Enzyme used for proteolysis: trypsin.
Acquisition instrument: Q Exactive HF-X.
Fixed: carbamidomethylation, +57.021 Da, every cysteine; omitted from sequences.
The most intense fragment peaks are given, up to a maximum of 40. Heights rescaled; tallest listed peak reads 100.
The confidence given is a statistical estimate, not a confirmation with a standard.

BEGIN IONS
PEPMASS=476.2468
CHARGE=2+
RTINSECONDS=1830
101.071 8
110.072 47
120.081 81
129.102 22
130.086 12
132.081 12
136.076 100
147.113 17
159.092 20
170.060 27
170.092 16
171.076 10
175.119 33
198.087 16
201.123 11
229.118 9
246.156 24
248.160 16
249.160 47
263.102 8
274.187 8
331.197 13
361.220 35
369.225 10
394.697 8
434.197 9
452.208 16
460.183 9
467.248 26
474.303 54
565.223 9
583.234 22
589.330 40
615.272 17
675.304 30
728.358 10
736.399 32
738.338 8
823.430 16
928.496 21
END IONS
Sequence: QSFDLSVR
Conf.: 0.99
PTMs: none | Precursor mass error: -3.3 ppm | Matched intensity: 39% | Backbone bonds with an ion: 7 of 7 | Observed mass: 950.479 Da | Order not shown by the fragments: none
Peak labels: F immonium (120.081); y4 (474.303); y5 (589.330); y3 (361.220); y1 (175.119); y6 (736.399); precursor-H2O++ (467.248); b2-H2O (198.087); y7 (823.430); b4-H2O (460.183); y2 (274.187); a1 (101.071)